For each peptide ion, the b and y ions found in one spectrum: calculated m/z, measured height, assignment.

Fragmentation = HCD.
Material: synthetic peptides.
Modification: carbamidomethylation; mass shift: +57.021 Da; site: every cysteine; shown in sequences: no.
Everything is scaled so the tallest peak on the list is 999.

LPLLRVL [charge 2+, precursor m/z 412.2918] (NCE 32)
613.440 , 999 (y5); 355.750 , 869 (y6++); 500.355 , 729 (y4); 710.492 , 599 (y6); 211.144 , 160 (b2);
387.271 , 90 (y3); 324.228 , 20 (b3); 132.102 , 10 (y1)

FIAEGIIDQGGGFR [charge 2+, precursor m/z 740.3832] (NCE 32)
1219.607 , 999 (y12); 849.421 , 919 (y8); 1019.527 , 769 (y10); 261.160 , 609 (b2); 621.310 , 549 (y6);
736.337 , 539 (y7); 1148.569 , 360 (y11); 332.197 , 230 (b3); 962.505 , 190 (y9); 493.252 , 180 (y5);
518.261 , 100 (b5); 175.119 , 50 (y1); 631.345 , 50 (b6); 436.230 , 40 (y4); 461.239 , 40 (b4);
379.209 , 30 (y3); 1332.691 , 20 (y13); 322.187 , 10 (y2)

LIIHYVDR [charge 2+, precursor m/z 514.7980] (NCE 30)
345.172 , 999 (y5++); 401.714 , 989 (y6++); 802.421 , 889 (y6); 689.337 , 819 (y5); 552.278 , 789 (y4);
227.175 , 629 (b2); 175.119 , 320 (y1); 458.256 , 220 (y7++); 389.214 , 150 (y3); 477.318 , 80 (b4);
915.505 , 70 (y7); 854.477 , 50 (b7); 290.146 , 40 (y2); 340.259 , 30 (b3); 640.382 , 30 (b5)

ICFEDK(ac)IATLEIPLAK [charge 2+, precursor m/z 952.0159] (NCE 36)
428.287 , 999 (y4); 274.122 , 260 (b2); 218.150 , 250 (y2); 541.371 , 110 (y5); 955.582 , 110 (y9);
331.234 , 60 (y3); 147.113 , 50 (y1); 421.190 , 50 (b3); 884.545 , 50 (y8); 670.413 , 40 (y6);
783.497 , 40 (y7); 835.365 , 40 (b6); 1068.666 , 40 (y10); 550.233 , 30 (b4); 665.260 , 20 (b5);
948.450 , 10 (b7); 1238.772 , 10 (y11); 1353.799 , 10 (y12)